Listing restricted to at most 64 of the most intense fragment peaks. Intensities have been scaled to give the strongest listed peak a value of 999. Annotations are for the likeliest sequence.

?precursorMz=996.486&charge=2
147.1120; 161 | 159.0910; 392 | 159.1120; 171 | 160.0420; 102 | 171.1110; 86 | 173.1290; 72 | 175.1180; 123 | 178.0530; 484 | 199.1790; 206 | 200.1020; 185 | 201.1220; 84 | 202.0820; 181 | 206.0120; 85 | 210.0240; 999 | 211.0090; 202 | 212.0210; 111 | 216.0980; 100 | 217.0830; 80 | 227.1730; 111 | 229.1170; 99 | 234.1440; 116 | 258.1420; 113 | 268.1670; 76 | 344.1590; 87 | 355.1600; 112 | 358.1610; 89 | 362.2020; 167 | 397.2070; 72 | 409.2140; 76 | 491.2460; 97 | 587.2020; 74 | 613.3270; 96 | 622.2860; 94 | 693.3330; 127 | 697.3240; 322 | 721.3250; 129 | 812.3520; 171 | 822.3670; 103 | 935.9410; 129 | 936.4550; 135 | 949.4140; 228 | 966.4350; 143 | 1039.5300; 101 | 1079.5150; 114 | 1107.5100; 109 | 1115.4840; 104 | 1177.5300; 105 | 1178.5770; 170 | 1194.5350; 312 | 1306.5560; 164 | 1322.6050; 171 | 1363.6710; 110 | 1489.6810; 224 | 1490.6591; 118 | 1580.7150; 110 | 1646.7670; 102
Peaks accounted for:
- 147.1120: y_1
- 200.1020: b_2
- 258.1420: y_2-NH3
- 362.2020: y_3
- 491.2460: y_4
- 622.2860: y_5
- 693.3330: y_6
- 822.3670: y_7
- 1107.5100: y_10
- 1194.5350: y_11
- 1322.6050: y_12
Proposed peptide: AQLDELKSDAVEAMESQK (prob. 0.99)
Mods: none; Calculated monoisotopic mass: 1990.9517 Da; Neutral mass: 1990.957 Da; Order not fixed by the main ion series: A1-Q2, L3-L6, D9-V11, S16-Q17

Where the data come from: In terms of species, the sample is from Arabidopsis thaliana. Digestion enzyme: trypsin.